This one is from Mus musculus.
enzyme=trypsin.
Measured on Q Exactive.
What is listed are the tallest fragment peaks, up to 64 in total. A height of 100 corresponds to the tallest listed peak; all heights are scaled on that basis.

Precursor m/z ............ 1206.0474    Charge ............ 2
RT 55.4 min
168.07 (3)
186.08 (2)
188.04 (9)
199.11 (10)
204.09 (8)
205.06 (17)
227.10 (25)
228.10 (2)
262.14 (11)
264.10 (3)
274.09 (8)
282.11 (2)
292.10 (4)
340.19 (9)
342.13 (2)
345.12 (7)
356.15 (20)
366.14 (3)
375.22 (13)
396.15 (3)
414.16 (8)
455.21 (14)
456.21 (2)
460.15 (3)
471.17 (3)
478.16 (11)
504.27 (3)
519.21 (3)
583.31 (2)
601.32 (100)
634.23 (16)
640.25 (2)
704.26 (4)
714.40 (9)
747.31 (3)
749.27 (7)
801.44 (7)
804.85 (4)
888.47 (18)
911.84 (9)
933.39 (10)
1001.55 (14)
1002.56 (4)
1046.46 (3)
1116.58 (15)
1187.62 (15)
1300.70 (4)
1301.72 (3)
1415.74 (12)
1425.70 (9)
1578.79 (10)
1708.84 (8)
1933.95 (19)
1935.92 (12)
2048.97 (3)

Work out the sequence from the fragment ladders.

A precursor at m/z 1206.0474 with charge 2+ means a neutral mass of 2410.080 Da.

For the y series, read from the C-terminus and start from water plus a proton (19.018):
y2 262.14: +243.12 = maybe D + K, or R + S; order not shown
y3 375.22: +113.08 = L/I
y4 504.27: +129.05 = E
y5 601.32: +97.05 = P
y6 714.40: +113.08 = L/I
y7 801.44: +87.04 = S
y8 888.47: +87.03 = S
y9 1001.55: +113.08 = L/I
y10 1116.58: +115.03 = D
y11 1187.62: +71.04 = A
y12 1300.70: +113.08 = L/I
y13 1415.74: +115.04 = D
y14 1578.79: +163.05 = Y
y? 1933.95: +355.16 = an unresolved gap
y? 2048.97: +115.02 = D
Step from the last y ion to MH+: 362.12 = an unresolved gap

b ladder (N-terminus first), start = proton (1.007):
b2 205.06: +204.05 = maybe G + M(+15.99); order not shown
b3 292.10: +87.04 = S
b? 478.16: +186.06 = maybe W, or A + D, or E + G; order not shown
b? 704.26: +226.10 = maybe E + P; order not shown

b 292.10 plus y 2048.97 differs from the neutral mass plus two protons by 71.02 = A
b 704.26 plus y 1578.79 differs from the neutral mass plus two protons by 129.04 = E

These steps get as far as [204.05]SAD[226.10]EYDLADLSSLPEL[243.12], leaving the gaps open. I and L are not distinguished.

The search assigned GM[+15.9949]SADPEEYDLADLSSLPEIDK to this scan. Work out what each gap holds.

The gap of 204.05 is GM[+15.9949], calculated 204.057.
The gap of 226.10 is PE, calculated 226.095.
The gap of 243.12 is DK, calculated 243.122.
Whole peptide: calculated 2410.073 Da, measured 2410.080.

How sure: 99%
What each peak is:
y2: 262.14
y3: 375.22
y4: 504.27
y5: 601.32
y6: 714.40
y7: 801.44
y8: 888.47
y9: 1001.55
y10: 1116.58
y11: 1187.62
y12: 1300.70
y13: 1415.74
y14: 1578.79
y17: 1933.95
y18: 2048.97
b2: 205.06
b3: 292.10
b5: 478.16
b7: 704.26
y5-H2O: 583.31
b3-CH4SO: 228.10
b3-H2O: 274.09
b4-H2O: 345.12
b5-CH4SO: 414.16
b5-H2O: 460.15
b7-CH4SO: 640.25
a3: 264.10
PE-CO internal: 199.11
PE internal: 227.10
LPE internal: 340.19
DPE internal: 342.13
PEE internal: 356.15
PEID internal: 455.21
DPEE internal: 471.17
PEEY internal: 519.21
PEEYD internal: 634.23